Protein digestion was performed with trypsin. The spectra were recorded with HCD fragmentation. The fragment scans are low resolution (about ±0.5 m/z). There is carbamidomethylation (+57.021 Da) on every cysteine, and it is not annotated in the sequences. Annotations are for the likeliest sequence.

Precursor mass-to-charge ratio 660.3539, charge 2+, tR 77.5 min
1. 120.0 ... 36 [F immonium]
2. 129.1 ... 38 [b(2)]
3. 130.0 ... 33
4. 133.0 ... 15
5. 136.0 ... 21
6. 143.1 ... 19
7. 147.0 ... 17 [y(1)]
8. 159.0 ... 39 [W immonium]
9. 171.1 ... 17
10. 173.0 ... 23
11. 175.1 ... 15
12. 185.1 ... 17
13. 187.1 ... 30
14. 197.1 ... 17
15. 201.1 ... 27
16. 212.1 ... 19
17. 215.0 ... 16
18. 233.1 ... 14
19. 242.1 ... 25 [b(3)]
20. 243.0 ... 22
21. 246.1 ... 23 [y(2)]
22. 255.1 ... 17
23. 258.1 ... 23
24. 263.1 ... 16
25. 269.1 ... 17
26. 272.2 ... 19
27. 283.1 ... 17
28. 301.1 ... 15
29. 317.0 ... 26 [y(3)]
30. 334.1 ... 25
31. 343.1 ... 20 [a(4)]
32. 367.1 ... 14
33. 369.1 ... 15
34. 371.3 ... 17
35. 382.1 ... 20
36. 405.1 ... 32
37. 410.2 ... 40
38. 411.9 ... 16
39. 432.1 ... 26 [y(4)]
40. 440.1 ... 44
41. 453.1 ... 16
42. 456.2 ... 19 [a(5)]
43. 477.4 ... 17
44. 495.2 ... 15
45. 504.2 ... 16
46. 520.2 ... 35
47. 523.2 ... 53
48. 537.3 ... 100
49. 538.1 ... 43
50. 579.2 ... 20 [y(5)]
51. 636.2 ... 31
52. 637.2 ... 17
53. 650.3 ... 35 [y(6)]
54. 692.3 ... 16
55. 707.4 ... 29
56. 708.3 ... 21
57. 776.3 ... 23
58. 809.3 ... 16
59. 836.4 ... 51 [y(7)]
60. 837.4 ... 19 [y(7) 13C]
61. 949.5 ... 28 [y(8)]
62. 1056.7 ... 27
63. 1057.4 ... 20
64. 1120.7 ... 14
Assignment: AGIELWAFDAVK
Match confidence: secure
Modifications: none
Molecular formula: C63H94N14O17
Bonds covered: 10 of 11